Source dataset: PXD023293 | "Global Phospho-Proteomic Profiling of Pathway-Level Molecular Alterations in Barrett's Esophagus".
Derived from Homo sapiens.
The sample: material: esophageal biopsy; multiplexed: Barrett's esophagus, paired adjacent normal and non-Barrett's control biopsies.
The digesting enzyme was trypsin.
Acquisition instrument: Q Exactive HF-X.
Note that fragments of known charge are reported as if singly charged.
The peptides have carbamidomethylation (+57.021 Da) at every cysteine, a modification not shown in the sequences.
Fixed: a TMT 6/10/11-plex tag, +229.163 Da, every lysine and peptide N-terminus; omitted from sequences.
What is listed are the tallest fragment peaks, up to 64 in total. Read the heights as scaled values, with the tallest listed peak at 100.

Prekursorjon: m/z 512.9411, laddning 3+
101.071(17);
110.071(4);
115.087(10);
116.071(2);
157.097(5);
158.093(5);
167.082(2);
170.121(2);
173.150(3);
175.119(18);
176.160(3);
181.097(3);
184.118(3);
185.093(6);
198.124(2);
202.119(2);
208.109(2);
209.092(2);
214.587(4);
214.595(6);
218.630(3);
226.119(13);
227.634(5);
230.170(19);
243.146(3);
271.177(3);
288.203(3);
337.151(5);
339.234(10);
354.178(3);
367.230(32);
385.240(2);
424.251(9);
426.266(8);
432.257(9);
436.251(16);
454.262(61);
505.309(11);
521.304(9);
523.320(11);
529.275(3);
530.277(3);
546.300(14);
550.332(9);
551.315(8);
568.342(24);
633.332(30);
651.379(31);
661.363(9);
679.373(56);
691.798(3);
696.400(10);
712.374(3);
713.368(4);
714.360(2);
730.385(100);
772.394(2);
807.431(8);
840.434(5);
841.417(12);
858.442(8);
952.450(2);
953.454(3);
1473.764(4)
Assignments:
| m/z | ion |
|---|---|
| 175.119 | y1 |
| 288.203 | y2 |
| 432.257 | y4 |
| 546.300 | y5 |
| 633.332 | y6 |
| 730.385 | y7 |
| 858.442 | y8 |
| 367.230 | b1 |
| 184.118 | b1++ |
| 454.262 | b2 |
| 227.634 | b2++ |
| 551.315 | b3 |
| 679.373 | b4 |
| 807.431 | b5 |
| 158.093 | y1-NH3 |
| 271.177 | y2-NH3 |
| 529.275 | y5-NH3 |
| 712.374 | y7-H2O |
| 840.434 | y8-H2O |
| 841.417 | y8-NH3 |
| 436.251 | b2-H2O |
| 218.630 | b2-H2O++ |
| 661.363 | b4-H2O |
| 339.234 | a1 |
| 426.266 | a2 |
| 523.320 | a3 |
| 651.379 | a4 |
| 157.097 | SP-CO internal |
| 167.082 | SP-H2O internal |
| 185.093 | SP internal |
| 198.124 | PQ-CO internal |
| 226.119 | PQ internal |
| 354.178 | PQQ internal |
| 101.071 | immonium Q |
| 110.071 | immonium H |
| 230.170 | tag ion |
Proposed sequence: HSPQQPSNGSLR (prob. 0.99)
Formula: C61[13C]4H106N21[15N]O21; Monoisotopic mass: 1535.8007 Da; Bonds covered: 10 of 11; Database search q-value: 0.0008; Protein: Tight junction protein 1 (TJP1, Q07157); Protein positions: 328-339; Taxon: Homo sapiens; Residues the ladder does not order: G9-S10